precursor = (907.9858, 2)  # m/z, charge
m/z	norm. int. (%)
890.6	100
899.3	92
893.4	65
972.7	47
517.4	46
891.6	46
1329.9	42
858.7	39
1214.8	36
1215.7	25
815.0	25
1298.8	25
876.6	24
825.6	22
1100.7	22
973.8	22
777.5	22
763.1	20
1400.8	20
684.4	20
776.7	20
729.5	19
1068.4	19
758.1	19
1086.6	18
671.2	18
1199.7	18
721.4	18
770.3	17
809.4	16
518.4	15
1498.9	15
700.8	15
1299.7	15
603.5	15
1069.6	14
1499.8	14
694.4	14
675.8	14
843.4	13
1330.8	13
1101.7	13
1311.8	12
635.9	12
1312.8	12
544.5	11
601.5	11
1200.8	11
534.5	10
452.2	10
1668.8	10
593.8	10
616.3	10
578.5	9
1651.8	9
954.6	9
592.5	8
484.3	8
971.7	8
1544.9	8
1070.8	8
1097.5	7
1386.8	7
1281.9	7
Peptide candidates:
1) VSNNADNKNELVSLAVK [0.99]
Mods: none; Formula: C76H131N23O28; Precursor error: +2.0 ppm; Share of listed intensity explained: 55%; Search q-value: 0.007; Specificity: one end was not made by the enzyme; Order taken from the database: V1-S2, S13-L14, A15-V16
Explained peaks:
- y5, 517.4
- y5 isotope, 518.4
- b6, 601.5
- y6, 616.3
- y7, 729.5
- y14++, 758.1
- y15++, 815.0
- b8-H2O, 825.6
- b8, 843.4
- y8, 858.7
- parent-H2O++, 899.3
- y9-H2O, 954.6
- y9, 972.7
- y9 isotope, 973.8
- b10, 1086.6
- y10, 1100.7
- y10 isotope, 1101.7
- b11, 1199.7
- b11 isotope, 1200.8
- y11, 1214.8
- y11 isotope, 1215.7
- b12-NH3, 1281.9
- b12, 1298.8
- b12 isotope, 1299.7
- y12-H2O, 1311.8
- y12-H2O isotope, 1312.8
- y12, 1329.9
- y12 isotope, 1330.8
- y13, 1400.8
- b14, 1498.9
- b14 isotope, 1499.8
- b16-NH3, 1651.8
- b16, 1668.8

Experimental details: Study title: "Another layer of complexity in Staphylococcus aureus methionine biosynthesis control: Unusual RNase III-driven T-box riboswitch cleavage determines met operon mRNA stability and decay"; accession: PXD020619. Origin (species): Staphylococcus aureus subsp. aureus str. Newman. Recorded for this sample: strain: Newman; material: cells; medium: chemically defined medium without methionine; treatment: methionine addition after methionine deprivation; dose: 10 mM methionine. Digestion of the proteins employed trypsin. Fragment masses are of low resolution, good to about 0.5 m/z.